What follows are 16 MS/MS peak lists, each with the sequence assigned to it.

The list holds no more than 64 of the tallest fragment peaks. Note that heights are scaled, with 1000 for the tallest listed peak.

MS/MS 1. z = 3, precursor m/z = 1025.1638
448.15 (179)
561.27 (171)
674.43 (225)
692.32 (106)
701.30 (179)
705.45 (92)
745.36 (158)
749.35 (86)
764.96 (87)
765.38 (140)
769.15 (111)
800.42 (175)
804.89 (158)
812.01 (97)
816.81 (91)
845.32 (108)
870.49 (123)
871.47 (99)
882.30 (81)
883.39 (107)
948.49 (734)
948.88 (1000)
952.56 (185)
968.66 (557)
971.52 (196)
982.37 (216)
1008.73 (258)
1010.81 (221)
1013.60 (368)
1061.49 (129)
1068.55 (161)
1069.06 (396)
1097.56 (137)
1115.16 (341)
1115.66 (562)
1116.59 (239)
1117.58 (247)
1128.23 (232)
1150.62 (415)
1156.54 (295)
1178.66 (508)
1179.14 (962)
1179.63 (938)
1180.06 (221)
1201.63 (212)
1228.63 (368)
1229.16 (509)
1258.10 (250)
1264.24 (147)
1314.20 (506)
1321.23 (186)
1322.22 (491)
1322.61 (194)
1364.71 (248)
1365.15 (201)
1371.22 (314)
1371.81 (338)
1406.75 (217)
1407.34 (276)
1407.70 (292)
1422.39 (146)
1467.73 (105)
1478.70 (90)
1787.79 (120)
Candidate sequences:
1. GGPGMPEMLTPTANIMGMGLGESVALITDGR, 90%
Peak assignments:
ion	m/z
y4	448.15
y5	561.27
y6	674.43
y7	745.36
b9	870.49
b10	971.52
b11	1068.55
b23²⁺	1115.66
y11	1117.58
b15	1467.73

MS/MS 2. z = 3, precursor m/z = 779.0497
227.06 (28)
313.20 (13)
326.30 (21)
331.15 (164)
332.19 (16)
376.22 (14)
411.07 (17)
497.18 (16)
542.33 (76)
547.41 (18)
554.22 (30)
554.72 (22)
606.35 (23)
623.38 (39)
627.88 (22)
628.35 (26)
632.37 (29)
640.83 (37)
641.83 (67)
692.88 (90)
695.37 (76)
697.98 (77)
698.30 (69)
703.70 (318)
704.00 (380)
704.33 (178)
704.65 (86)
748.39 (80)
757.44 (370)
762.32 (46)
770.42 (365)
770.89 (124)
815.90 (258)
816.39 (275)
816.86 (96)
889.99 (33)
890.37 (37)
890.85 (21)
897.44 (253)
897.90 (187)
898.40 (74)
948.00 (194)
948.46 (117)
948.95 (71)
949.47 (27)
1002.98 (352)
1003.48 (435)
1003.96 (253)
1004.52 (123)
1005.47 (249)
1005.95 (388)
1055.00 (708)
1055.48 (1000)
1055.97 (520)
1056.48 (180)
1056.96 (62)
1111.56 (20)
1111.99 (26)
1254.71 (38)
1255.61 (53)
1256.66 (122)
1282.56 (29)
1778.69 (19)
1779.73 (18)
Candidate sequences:
1. IIVDTYGGQGSHGGGAFSGKDPSK, 90%
Peak assignments:
ion	m/z
b2	227.06
b3	326.30
y3	331.15
b5	542.33
y12²⁺	554.22
y20³⁺	632.37
y22³⁺	704.00
b7	762.32
y18²⁺	815.90
y19²⁺	897.44
y20²⁺	948.00
b21²⁺	1002.98
y21²⁺	1005.95
y22²⁺	1055.48
y23²⁺	1111.99

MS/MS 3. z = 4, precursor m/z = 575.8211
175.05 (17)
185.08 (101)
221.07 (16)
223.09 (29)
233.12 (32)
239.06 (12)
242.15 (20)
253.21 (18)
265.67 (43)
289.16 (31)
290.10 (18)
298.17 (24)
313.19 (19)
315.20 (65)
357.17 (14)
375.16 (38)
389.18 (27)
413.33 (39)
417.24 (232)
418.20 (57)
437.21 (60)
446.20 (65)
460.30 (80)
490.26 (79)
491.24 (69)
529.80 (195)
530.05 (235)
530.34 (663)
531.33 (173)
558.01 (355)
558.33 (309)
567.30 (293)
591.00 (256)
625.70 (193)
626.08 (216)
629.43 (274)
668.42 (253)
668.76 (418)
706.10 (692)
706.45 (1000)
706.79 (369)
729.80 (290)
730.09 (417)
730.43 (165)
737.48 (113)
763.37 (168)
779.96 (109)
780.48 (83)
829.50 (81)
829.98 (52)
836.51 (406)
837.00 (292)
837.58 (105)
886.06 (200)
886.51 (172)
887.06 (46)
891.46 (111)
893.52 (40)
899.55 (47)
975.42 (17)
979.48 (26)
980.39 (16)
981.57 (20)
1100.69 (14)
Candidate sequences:
1. LALQAVDHSHKFPNIVIQNR, 99%
Peak assignments:
ion	m/z
b2	185.08
y4²⁺	265.67
y2	289.16
b3	298.17
y5²⁺	315.20
y3	417.24
y3 iso1	418.20
y4	530.34
y4 iso1	531.33
b15³⁺	558.01
y16³⁺	626.08
y5	629.43
y17³⁺	668.76
y18³⁺	706.45
y19³⁺	730.09
b14²⁺	779.96
b15²⁺	836.51
b16²⁺	886.06
y15-H2O²⁺	893.52
y9	1100.69

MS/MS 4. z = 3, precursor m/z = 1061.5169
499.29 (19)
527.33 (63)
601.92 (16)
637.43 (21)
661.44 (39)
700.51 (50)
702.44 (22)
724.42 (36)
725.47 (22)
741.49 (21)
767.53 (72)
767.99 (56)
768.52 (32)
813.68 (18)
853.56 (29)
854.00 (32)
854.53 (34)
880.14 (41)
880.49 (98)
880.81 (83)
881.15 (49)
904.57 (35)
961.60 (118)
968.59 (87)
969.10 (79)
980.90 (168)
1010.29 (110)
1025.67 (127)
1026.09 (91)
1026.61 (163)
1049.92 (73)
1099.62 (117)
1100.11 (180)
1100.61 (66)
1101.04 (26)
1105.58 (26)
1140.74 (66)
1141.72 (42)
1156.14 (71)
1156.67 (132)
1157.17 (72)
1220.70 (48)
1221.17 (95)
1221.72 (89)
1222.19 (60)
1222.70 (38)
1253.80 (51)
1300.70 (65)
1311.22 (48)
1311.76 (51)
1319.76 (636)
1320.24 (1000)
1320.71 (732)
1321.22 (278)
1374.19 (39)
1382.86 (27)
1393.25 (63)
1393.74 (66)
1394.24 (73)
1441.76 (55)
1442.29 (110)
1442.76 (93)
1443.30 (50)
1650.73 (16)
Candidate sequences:
1. VGSGPFPTELFDETGDFLAQRGAEVGATTGR, 90%
Peak assignments:
ion	m/z
b6-H2O	527.33
y13²⁺	637.43
y7	661.44
y15²⁺	767.53
y17²⁺	853.56
b9-H2O	854.53
y25³⁺	880.49
y27³⁺	961.60
y19²⁺	968.59
y28³⁺	980.90
y20²⁺	1026.09
y21²⁺	1099.62
y22²⁺	1156.14
y23²⁺	1220.70
y25²⁺	1319.76
y26²⁺	1393.25
y27²⁺	1441.76

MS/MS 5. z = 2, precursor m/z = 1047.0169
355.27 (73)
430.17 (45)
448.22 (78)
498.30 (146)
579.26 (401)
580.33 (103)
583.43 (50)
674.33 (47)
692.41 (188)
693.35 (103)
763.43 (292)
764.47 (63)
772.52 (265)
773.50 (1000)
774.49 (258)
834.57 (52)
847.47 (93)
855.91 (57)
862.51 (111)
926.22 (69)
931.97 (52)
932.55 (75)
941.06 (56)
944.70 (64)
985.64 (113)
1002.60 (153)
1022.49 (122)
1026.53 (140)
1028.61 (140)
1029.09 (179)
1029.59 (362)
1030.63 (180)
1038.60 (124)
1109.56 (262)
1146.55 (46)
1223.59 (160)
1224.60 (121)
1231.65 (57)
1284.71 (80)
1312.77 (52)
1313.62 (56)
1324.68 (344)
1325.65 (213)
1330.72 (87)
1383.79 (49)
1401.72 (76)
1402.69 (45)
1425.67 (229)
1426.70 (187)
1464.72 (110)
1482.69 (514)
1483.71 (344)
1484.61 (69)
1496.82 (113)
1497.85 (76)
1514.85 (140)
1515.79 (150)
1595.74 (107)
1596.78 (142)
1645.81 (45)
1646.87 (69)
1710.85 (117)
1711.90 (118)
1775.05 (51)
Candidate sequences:
1. VIGIDLGTTNSC(+57.02)VAIMEGDK, 99%
Peak assignments:
ion	m/z
a4	355.27
y4-H2O	430.17
y4	448.22
b5	498.30
y5	579.26
y5 iso1	580.33
a6	583.43
y6-H2O	674.33
y6	692.41
y6 iso1	693.35
y7	763.43
y7 iso1	764.47
y16²⁺	855.91
y8	862.51
y18-H2O²⁺	931.97
y18²⁺	941.06
y9	1022.49
y10	1109.56
y11	1223.59
y11 iso1	1224.60
b12	1231.65
b13-H2O	1312.77
b13-NH3	1313.62
y12	1324.68
y12 iso1	1325.65
b13	1330.72
b14-H2O	1383.79
b14	1401.72
b14 iso1	1402.69
y13	1425.67
y13 iso1	1426.70
y14-H2O	1464.72
y14	1482.69
y14 iso1	1483.71
b15-H2O	1496.82
b15	1514.85
b15 iso1	1515.79
y15	1595.74
b16	1645.81
y16	1710.85
y16 iso1	1711.90
b17	1775.05

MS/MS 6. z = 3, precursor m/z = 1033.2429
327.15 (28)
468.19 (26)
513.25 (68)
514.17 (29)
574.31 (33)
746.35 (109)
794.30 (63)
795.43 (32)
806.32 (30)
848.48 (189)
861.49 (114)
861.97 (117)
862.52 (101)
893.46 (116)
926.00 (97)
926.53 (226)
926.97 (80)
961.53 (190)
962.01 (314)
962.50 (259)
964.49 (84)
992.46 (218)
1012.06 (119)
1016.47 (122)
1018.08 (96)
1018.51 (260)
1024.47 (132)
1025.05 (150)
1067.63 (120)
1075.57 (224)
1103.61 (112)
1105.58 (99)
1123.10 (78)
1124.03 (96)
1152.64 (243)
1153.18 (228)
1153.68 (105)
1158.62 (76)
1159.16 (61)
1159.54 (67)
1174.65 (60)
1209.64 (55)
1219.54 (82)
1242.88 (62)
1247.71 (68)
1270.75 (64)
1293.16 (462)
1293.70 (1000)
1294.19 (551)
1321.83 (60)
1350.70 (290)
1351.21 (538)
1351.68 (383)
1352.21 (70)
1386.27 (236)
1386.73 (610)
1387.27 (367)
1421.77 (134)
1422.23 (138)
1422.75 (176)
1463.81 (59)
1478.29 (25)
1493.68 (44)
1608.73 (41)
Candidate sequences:
1. AALAADPAIVAVLAEPIQGEGGVRPAPAGFLR, 90%
Peak assignments:
ion	m/z
b4	327.15
b6	513.25
b6 iso1	514.17
y17²⁺	861.97
b10	893.46
y18²⁺	926.00
y19²⁺	962.01
b11	964.49
y20²⁺	1018.51
y21²⁺	1067.63
y23²⁺	1152.64
b13-H2O	1158.62
y24²⁺	1209.64
b26²⁺	1219.54
b14	1247.71
y26²⁺	1293.70
y27²⁺	1351.21
y28²⁺	1386.73
y29²⁺	1422.23
y30²⁺	1478.29
y15-H2O	1493.68

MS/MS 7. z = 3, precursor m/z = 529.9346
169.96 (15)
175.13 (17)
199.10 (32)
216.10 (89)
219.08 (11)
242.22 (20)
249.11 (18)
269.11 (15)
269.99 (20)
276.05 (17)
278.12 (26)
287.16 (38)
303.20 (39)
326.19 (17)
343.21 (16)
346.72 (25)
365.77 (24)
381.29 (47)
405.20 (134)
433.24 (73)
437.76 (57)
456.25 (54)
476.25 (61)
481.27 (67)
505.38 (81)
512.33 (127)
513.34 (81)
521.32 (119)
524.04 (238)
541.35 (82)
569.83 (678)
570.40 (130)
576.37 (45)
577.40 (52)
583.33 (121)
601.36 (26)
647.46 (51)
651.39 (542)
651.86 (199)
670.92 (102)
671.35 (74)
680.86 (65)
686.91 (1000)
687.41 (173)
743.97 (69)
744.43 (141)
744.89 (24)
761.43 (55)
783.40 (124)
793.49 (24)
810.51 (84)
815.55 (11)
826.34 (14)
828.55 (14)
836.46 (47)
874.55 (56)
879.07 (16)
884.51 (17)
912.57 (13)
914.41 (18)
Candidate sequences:
1. TNAYGFLETPYRR, 99%
Peak assignments:
ion	m/z
b2-NH3	199.10
b2	216.10
b3	287.16
y5²⁺	346.72
b4-NH3	433.24
y3-H2O	476.25
parent-H2O³⁺	524.04
y8²⁺	541.35
y9²⁺	569.83
y10²⁺	651.39
y11²⁺	686.91
y12²⁺	743.97

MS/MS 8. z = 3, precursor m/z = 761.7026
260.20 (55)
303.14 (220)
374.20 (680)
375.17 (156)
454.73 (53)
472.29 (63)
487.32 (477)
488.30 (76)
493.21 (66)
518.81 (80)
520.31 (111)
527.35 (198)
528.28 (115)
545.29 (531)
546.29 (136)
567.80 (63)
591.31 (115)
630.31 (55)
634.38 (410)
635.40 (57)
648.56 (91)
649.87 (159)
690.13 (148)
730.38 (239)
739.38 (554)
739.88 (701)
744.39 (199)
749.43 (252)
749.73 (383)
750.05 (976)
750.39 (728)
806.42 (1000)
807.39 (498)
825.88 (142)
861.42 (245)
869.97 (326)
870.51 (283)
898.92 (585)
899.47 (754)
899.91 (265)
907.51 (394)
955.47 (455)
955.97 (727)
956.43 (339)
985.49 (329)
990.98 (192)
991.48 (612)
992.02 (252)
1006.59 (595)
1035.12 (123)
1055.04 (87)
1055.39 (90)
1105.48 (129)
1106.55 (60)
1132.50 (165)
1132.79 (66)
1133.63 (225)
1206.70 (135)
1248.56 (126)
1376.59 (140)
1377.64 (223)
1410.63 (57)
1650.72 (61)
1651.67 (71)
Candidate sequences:
1. VGSGPFPTELFDETGDFLAQR, 99%
Peak assignments:
ion	m/z
y2	303.14
y3	374.20
y3 iso1	375.17
y8²⁺	454.73
y4	487.32
y4 iso1	488.30
b10²⁺	493.21
y9²⁺	518.81
b6-H2O	527.35
b6	545.29
b6 iso1	546.29
y5	634.38
y5 iso1	635.40
y11²⁺	649.87
b14-H2O²⁺	730.38
b14²⁺	739.38
y6	749.43
y7	806.42
y7 iso1	807.39
y15²⁺	869.97
b17²⁺	898.92
y8	907.51
b18²⁺	955.47
b10	985.49
b19²⁺	990.98
y17²⁺	992.02
b20²⁺ or y19-H2O²⁺	1055.04
b11	1132.50
b13	1376.59

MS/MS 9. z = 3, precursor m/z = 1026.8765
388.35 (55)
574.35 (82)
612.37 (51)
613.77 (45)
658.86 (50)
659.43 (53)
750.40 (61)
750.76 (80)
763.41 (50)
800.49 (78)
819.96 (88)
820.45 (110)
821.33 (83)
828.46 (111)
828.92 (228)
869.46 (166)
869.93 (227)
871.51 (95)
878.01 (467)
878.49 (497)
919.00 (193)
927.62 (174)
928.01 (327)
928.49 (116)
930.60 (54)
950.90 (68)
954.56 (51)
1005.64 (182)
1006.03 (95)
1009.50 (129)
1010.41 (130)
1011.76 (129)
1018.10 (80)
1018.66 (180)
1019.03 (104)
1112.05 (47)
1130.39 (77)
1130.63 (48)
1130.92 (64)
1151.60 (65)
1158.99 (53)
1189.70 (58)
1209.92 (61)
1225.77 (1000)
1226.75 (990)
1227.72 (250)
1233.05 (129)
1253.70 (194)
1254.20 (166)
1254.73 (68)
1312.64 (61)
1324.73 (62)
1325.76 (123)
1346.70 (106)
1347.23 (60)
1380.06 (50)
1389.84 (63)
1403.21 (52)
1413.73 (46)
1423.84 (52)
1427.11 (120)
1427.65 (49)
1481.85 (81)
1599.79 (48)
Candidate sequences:
1. TEEHDVANYVDLLVGVVPVVNLEWIQK, 90%
Peak assignments:
ion	m/z
y3	388.35
y4	574.35
b5	612.37
b13²⁺	750.40
b15²⁺	828.46
b16²⁺	878.01
b17²⁺	927.62
y7	930.60
y18²⁺	1010.41
y10	1225.77
y11	1324.73
y12	1423.84

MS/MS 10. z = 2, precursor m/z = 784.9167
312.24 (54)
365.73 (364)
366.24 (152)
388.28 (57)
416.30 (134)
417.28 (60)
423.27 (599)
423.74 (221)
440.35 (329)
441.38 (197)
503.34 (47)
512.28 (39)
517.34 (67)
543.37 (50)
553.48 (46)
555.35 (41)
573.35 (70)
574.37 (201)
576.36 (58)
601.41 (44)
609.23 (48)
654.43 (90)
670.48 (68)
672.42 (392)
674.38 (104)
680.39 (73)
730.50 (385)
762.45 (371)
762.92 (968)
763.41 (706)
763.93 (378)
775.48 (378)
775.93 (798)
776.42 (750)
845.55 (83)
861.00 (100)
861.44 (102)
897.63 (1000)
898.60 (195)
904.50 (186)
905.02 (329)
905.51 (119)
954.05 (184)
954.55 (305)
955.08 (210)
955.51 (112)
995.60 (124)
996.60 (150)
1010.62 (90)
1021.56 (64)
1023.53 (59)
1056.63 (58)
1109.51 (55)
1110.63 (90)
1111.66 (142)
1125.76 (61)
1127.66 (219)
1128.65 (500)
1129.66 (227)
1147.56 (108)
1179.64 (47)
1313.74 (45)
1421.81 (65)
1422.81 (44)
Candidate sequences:
1. ALADSDVPLIADGGVR, 90%
Peak assignments:
ion	m/z
y4	388.28
b5-H2O	440.35
y5	503.34
b6-H2O	555.35
b6	573.35
y6	574.37
b7-H2O	654.43
y7-NH3	670.48
b7	672.42
parent-H2O²⁺	775.93
y9	897.63
y9 iso1	898.60
b10	995.60
y10	996.60
y11	1111.66
y13	1313.74

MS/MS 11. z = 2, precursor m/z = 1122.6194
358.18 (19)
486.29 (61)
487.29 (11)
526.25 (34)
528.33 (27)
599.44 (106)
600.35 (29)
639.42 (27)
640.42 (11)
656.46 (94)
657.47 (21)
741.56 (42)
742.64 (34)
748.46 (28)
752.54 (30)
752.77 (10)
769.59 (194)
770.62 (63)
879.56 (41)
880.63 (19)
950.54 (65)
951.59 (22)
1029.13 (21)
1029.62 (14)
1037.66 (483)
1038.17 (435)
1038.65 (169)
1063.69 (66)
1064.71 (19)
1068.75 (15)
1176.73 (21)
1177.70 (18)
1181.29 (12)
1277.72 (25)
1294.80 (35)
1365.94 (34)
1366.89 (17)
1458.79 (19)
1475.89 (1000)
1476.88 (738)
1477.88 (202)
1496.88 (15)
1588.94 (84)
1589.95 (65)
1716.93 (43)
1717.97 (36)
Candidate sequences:
1. GIPFLQIPTTLLAMVDSSVGGK, 90%
Peak assignments:
ion	m/z
b5	528.33
b6-NH3	639.42
b6-NH3 iso1	640.42
b6	656.46
b6 iso1	657.47
a7	741.56
y8	748.46
b7-NH3	752.54
b7	769.59
b7 iso1	770.62
y9	879.56
y9 iso1	880.63
y20²⁺	1037.66
y11	1063.69
y11 iso1	1064.71
b10	1068.75
y12	1176.73
y12 iso1	1177.70
y13	1277.72
b12	1294.80
b13	1365.94
b13 iso1	1366.89
y15-NH3	1458.79
y15	1475.89
y15 iso1	1476.88
b14	1496.88
y16	1588.94
y16 iso1	1589.95
y17	1716.93
y17 iso1	1717.97

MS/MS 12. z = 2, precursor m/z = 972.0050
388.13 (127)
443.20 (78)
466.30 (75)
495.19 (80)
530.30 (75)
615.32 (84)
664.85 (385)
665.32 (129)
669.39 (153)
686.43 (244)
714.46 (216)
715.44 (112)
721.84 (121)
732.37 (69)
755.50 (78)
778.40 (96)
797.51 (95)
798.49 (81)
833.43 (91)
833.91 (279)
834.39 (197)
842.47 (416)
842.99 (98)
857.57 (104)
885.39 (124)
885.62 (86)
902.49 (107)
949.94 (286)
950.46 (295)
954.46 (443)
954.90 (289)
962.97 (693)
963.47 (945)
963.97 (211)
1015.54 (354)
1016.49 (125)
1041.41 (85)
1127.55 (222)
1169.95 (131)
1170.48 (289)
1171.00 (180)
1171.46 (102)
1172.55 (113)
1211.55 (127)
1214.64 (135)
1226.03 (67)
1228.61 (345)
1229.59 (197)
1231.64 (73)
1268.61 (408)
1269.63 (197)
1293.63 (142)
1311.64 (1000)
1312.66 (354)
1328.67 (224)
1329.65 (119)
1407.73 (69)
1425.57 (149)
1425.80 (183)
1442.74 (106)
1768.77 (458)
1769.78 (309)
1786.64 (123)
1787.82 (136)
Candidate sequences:
1. MQQLNPSEISELIRER, 99%
Peak assignments:
ion	m/z
b3	388.13
y3-NH3	443.20
b5	615.32
y11²⁺	664.85
y5-NH3	669.39
y5	686.43
y12²⁺	721.84
y13²⁺	778.40
y6-H2O	797.51
y14²⁺	842.47
y7-NH3 or b15²⁺	885.39
y7	902.49
parent-H2O²⁺	962.97
y8	1015.54
y8 iso1	1016.49
b9	1041.41
y9-NH3	1127.55
y10-NH3	1214.64
y10	1231.64
y11-NH3	1311.64
y11-NH3 iso1	1312.66
y11	1328.67
y11 iso1	1329.65
y12	1442.74
b15	1768.77
b15 iso1	1769.78

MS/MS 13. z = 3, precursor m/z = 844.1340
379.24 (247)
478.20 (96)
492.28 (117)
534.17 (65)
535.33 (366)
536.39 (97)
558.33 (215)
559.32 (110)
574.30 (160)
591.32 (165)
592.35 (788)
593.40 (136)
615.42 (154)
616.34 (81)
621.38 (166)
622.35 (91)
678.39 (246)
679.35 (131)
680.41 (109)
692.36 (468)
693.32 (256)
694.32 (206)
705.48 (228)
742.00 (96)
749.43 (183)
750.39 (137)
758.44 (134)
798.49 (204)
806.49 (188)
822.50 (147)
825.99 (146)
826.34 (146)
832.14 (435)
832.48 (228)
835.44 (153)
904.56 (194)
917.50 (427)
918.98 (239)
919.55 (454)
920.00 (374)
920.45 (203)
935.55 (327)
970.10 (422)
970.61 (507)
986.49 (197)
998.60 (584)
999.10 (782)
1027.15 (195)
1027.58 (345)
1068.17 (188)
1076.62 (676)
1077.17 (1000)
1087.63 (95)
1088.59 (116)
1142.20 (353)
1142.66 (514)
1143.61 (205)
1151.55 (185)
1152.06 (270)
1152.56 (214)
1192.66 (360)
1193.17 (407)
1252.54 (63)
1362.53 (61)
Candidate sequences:
1. KDVLLMDVTPLSLGIETLGGVMTK, 90%
Peak assignments:
ion	m/z
y3	379.24
y4	478.20
y5	535.33
y5 iso1	536.39
y6-H2O	574.30
y6	592.35
y6 iso1	593.40
y7	705.48
b14²⁺	742.00
y15-H2O²⁺	749.43
y15²⁺	758.44
b15²⁺ or b7-NH3	798.49
y8	806.49
b17-H2O²⁺	904.56
y9	935.55
b18²⁺	970.10
b19²⁺	998.60
b20²⁺	1027.15
b21²⁺	1076.62
y11-H2O	1087.63
y11-NH3	1088.59
b22²⁺	1142.20
b23²⁺	1192.66

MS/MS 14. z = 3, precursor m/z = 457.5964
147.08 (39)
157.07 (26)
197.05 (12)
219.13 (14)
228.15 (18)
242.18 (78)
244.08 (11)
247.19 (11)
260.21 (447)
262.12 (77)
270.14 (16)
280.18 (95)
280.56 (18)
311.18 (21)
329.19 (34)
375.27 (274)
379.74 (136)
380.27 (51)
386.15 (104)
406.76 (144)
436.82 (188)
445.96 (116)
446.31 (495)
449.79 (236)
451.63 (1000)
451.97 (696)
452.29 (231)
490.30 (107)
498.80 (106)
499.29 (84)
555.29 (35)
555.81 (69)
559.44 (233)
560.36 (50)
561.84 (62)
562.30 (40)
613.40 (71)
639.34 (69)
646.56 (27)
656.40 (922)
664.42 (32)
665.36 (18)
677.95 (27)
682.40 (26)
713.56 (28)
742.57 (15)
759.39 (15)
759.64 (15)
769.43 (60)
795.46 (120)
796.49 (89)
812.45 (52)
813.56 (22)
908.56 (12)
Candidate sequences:
1. QERTPSLLALSR, 90%
Peak assignments:
ion	m/z
y1-H2O	157.07
y2	262.12
y5²⁺	280.18
y3	375.27
y7²⁺	380.27
a3	386.15
b7²⁺	406.76
y4	446.31
parent-H2O³⁺	451.63
b9²⁺	498.80
b10²⁺	555.29
y5	559.44
y5 iso1	560.36
b6-NH3	682.40
b7-NH3	795.46
b7	812.45
b7 iso1	813.56

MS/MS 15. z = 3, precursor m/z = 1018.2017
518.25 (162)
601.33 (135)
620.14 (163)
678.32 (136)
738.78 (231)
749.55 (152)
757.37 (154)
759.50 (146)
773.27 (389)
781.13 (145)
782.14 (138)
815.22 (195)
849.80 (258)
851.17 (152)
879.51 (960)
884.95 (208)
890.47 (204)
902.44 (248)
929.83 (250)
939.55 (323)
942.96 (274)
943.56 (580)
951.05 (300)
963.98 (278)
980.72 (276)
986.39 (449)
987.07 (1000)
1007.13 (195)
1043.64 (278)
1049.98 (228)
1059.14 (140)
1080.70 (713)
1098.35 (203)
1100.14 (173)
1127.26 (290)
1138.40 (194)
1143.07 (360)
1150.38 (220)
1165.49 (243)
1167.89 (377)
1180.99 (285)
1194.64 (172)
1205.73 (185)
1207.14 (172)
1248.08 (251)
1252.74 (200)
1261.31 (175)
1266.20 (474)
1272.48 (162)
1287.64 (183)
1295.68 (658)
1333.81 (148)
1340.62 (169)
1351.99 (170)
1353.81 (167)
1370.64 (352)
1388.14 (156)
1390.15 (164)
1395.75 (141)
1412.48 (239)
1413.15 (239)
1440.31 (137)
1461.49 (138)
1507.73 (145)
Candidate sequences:
1. LGVDLENLLISQPDTGEQALEIADMLVR, 90%
Peak assignments:
ion	m/z
y4	518.25
y14²⁺	773.27
y16²⁺	879.51
y17²⁺	943.56
y18²⁺	987.07
y19²⁺	1043.64
b10	1080.70
y20²⁺	1100.14
b11	1167.89
b12	1295.68
b25²⁺	1333.81
b26²⁺	1390.15
b14	1507.73

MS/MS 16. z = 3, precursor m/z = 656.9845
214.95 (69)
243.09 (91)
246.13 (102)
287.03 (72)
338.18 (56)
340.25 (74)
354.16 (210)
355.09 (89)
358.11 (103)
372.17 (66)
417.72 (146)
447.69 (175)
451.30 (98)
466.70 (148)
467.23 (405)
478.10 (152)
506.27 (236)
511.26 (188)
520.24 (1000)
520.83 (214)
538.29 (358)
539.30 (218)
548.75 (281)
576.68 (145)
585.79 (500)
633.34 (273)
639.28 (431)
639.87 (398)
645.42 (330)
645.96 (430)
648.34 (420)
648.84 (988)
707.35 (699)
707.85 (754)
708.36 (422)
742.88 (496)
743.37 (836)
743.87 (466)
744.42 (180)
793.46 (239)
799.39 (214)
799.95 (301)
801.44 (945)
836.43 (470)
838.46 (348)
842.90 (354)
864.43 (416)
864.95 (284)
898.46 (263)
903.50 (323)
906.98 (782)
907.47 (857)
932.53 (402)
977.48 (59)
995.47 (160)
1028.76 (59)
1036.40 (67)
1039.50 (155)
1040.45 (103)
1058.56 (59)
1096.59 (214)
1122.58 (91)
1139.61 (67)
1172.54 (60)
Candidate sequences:
1. EIELADKFENM(+15.99)GAQMVK, 85%
2. EIELADKFENMGAQM(+15.99)VK, 15%
Peak assignments, assuming the first:
ion	m/z
a2	214.95
b2	243.09
y2	246.13
b3-H2O	354.16
b3	372.17
y8²⁺	447.69
b4-H2O	467.23
b9²⁺	538.29
y10²⁺	585.79
y6	633.34
y12²⁺	707.35
y13²⁺	742.88
b7 or y14²⁺	799.39
b9-NH3	1058.56
b10-NH3	1172.54

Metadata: This one is from Acidithiobacillus caldus. Peptides were produced with trypsin as the protease. Mass spectrometer: LTQ Orbitrap Elite. Expect fragment mass errors of up to 0.5 m/z.